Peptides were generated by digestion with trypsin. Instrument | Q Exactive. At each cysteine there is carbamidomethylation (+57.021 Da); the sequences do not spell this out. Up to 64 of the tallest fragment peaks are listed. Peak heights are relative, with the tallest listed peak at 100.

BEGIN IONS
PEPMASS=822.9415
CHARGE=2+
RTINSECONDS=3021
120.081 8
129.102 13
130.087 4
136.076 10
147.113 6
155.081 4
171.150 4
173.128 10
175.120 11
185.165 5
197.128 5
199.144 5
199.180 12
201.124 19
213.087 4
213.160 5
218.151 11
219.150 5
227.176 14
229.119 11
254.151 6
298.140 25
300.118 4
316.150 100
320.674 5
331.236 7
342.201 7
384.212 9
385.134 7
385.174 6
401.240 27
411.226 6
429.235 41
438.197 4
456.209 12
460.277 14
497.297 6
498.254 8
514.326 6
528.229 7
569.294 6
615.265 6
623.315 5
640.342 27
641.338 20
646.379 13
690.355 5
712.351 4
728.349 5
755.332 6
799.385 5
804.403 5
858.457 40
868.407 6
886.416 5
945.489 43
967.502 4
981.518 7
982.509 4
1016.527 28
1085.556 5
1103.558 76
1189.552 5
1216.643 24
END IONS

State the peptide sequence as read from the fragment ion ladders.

The precursor, m/z 822.9415 with charge state 2+, has neutral mass 1643.868 Da.

From the C-terminus, the y series, with water plus one proton (19.018) as its origin:
y1 147.113: +128.095 = K
y2 218.151: +71.038 = A
y3 331.236: +113.085 = L/I
y4 460.277: +129.041 = E
y6 646.379: +186.102 = a gap, perhaps S + V
y8 858.457: +212.078 = a gap, perhaps D + P
y9 945.489: +87.032 = S
y10 1016.527: +71.038 = A
y11 1103.558: +87.031 = S
y12 1216.643: +113.085 = L/I
Subtracting the last y ion from MH+: 428.23 = a gap (residues unknown)

In the b series, reading runs from the N-terminus and begins at a proton (1.007):
b2 201.124: +200.117 = a gap, perhaps L/I + S, or T + V
b3 316.150: +115.026 = D
b4 429.235: +113.085 = L/I

These steps get as far as [gap 200.117]DLLSAS[gap 212.078][gap 186.102]ELAK, leaving the gaps open. L = Leu or Ile.

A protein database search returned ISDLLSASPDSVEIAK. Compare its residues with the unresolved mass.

200.117 Da is IS, whose residues add up to 200.116.
212.078 Da is PD, whose residues add up to 212.080.
186.102 Da is SV, whose residues add up to 186.100.
The peptide's calculated mass is 1643.862 Da.

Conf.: 0.99
Annotation: 147.113 y1 | 218.151 y2 | 331.236 y3 | 460.277 y4 | 646.379 y6 | 858.457 y8 | 945.489 y9 | 1016.527 y10 | 1103.558 y11 | 1216.643 y12 | 201.124 b2 | 316.150 b3 | 429.235 b4 | 129.102 y1-H2O | 130.087 y1-NH3 | 1085.556 y11-H2O | 298.140 b3-H2O | 411.226 b4-H2O | 173.128 a2 | 401.240 a4 | 199.180 LL-CO internal | 213.087 PD internal | 227.176 LL internal | 229.119 DL internal | 300.118 SPD internal | 342.201 DLL internal | 528.229 PDSVE internal